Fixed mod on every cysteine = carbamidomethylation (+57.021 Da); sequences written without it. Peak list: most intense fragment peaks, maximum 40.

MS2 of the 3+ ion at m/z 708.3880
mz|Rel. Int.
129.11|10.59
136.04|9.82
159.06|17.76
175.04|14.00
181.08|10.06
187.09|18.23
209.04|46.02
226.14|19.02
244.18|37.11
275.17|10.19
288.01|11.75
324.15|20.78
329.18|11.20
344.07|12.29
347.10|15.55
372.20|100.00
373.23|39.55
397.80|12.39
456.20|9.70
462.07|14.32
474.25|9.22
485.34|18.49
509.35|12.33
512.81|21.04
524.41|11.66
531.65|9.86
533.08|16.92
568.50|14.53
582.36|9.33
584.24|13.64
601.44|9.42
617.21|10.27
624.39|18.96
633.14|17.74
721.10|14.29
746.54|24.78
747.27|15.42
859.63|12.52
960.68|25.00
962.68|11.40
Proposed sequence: AHGDKVILDDVTLNFLPGAK (confidence 99%)
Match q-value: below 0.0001
Source protein: Energy-dependent translational throttle protein EttA (ettA, I7FI28)
Protein positions: 14-33
Neutral mass: 2122.142 Da
Stretches of unproven order: A1-H2, G3-K5, V6-D10, L13-F15, G18-K20
Identified fragments: 181.08: a2; 209.04: b2; 275.17: y3; 372.20: y4; 485.34: y5; 509.35: b5; 533.08: b10++; 582.36: b11++; 617.21: b17+++; 633.14: b12++; 746.54: y7 or b14++; 859.63: y8; 960.68: y9

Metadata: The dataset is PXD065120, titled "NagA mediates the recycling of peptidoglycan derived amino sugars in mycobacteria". Taxonomy: Mycolicibacterium smegmatis. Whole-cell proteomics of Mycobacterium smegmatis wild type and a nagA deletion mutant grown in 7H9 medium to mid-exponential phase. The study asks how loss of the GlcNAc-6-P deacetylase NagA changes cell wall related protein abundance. Sample details: material: whole cells; medium: Middlebrook 7H9; time: mid-exponential phase (OD600 0.8); genotype: nagA deletion mutant. The digestion used trypsin. Which instrument? Orbitrap Fusion. Fragments were measured at unit resolution, so match them within 0.5 m/z.